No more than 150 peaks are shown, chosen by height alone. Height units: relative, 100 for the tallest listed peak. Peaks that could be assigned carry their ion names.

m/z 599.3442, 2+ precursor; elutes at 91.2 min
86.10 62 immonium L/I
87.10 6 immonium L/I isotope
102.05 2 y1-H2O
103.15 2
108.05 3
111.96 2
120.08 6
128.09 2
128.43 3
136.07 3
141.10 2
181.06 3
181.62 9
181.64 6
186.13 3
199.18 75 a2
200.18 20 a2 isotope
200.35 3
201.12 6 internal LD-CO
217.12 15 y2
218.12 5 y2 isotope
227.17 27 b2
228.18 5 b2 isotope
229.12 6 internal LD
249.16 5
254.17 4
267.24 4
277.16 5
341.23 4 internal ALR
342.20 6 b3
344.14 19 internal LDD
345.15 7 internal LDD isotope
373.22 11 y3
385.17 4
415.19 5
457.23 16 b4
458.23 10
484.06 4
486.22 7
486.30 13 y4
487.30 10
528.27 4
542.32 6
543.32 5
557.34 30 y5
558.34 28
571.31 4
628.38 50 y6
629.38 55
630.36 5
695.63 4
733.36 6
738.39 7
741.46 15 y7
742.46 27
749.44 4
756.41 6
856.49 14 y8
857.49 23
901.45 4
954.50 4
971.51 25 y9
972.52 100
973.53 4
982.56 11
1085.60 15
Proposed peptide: LLDDLAALRPT, very strong
Chemical formula: C53H92N14O17
Monoisotopic mass: 1196.6765 Da
Precursor neutral mass: 1196.674 Da
Peptide ends: one end was not made by the enzyme
Order taken from the database: P10-T11

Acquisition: The sample was prepared from Arabidopsis thaliana. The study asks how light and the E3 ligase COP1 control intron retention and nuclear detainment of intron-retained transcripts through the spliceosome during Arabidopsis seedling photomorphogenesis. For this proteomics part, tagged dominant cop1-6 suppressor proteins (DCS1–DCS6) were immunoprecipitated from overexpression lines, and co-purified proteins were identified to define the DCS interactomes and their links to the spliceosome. Sample details: genotype: DCS1 overexpression (YFP tag); treatment: immunoprecipitation bait DCS1 (YFP tag). For digestion, trypsin was used. Recorded with HCD fragmentation (instrument: Orbitrap Fusion).